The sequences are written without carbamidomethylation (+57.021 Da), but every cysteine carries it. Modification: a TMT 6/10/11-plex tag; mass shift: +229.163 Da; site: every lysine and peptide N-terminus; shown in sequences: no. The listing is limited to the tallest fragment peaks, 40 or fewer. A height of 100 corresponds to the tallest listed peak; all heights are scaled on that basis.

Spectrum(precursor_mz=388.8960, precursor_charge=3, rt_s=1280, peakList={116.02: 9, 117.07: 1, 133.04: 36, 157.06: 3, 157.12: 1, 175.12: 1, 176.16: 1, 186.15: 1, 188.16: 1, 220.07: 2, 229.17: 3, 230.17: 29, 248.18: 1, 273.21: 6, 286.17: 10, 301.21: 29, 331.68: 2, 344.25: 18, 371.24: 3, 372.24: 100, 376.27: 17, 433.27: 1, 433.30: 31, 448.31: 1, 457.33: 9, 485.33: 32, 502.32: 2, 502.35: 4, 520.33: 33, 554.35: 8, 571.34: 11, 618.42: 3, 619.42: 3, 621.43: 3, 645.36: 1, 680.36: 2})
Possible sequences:
  AAICSGK - 99%
Elemental formula: C44[13C]8H91N11[15N]2O14S
Error: -6.6 ppm
Matched intensity: 83%
Cleavages seen: 6 of 6
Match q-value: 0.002
Observed mass: 1163.666 Da
Order taken from the database: none
Fragment assignments:
133.04,imm. C(cam)
230.17,whole tag
273.21,a1
301.21,b1
331.68,y4-H2O 2+
344.25,a2
372.24,b2
376.27,y1
433.30,y2
457.33,a3
485.33,b3
502.32,y3-H2O
520.33,y3
645.36,b4
680.36,y4

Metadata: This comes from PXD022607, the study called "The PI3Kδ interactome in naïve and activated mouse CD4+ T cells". Sample from Mus musculus. The proteins were cleaved with trypsin. Run on Q Exactive Plus, fragmented with HCD.